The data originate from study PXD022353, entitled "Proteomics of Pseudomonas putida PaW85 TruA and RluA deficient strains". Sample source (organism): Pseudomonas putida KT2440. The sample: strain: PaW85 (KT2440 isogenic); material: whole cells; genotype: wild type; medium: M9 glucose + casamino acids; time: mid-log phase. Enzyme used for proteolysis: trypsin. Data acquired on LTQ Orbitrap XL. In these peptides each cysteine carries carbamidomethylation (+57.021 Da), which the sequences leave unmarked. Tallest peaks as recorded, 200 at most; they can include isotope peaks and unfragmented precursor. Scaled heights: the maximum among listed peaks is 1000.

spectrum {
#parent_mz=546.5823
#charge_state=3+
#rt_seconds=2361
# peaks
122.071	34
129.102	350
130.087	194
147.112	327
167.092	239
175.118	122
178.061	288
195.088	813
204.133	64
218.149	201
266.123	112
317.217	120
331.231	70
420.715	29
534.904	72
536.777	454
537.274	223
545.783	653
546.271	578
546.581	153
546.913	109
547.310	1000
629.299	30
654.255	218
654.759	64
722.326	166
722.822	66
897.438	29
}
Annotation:
| m/z | ion |
|---|---|
| 147.112 | y1 +K |
| 218.149 | y2 +A |
| 331.231 | y3 +I |
| 420.715 | y7^2+ |
| 897.438 | y8 +G |
| 629.299 | y12^2+ |
| 722.326 | y14^2+ +AD |
| 195.088 | b2 +GH |
| 266.123 | b3 +A |
| 654.255 | b13^2+ |
| 129.102 | y1-H2O |
| 130.087 | y1-NH3 |
| 167.092 | a2 |
| 546.581 | p^3+ |
| 546.913 | p^3+ isotope |
| 654.759 | b13^2+ isotope |
| 722.822 | y14^2+ isotope |
Peptide matches:
- GHADMGATGHEQDIAK 0.99
Monoisotopic mass: 1636.7264 Da
Precursor error: -0.8 ppm
Explained intensity: 47%
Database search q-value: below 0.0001
From protein: dihydrouracil dehydrogenase (NAD(+)) (pydX, Q88FQ1)
Position in protein: 308-323
Residues the ladder does not order: G1-H2, M5-T8, H10-D13